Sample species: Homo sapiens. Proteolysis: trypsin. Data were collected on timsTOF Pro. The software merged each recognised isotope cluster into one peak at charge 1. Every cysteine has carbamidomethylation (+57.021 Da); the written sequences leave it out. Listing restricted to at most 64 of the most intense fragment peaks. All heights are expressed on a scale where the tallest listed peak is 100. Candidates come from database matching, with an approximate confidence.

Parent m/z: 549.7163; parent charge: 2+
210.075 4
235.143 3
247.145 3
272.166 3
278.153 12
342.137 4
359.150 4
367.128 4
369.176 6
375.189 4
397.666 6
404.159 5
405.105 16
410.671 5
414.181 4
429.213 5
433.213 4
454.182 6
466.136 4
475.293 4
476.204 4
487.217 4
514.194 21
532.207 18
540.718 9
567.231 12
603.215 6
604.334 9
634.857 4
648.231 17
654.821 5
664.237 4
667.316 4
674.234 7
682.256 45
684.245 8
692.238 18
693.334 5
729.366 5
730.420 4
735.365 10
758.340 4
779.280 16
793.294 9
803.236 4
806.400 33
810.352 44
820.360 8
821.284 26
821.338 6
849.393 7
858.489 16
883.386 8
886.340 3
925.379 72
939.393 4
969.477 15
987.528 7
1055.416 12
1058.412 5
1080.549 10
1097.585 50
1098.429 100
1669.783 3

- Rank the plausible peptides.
  [+42.0106]-MDKDCEMK
Estimated confidence: confident, 99%

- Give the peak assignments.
  278.15 is y2, 404.16 is int KDC, 454.18 is y7-18^2+, 514.19 is b4-18, 532.21 is b4, 540.72 is precursor-18^2+, 567.23 is y4, 664.24 is y5-18, 674.23 is b5-18, 682.26 is y5, 692.24 is b5, 793.29 is a6, 810.35 is y6, 821.28 is b6, 925.38 is y7, 1098.43 is precursor

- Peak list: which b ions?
  b4, b5 and b6.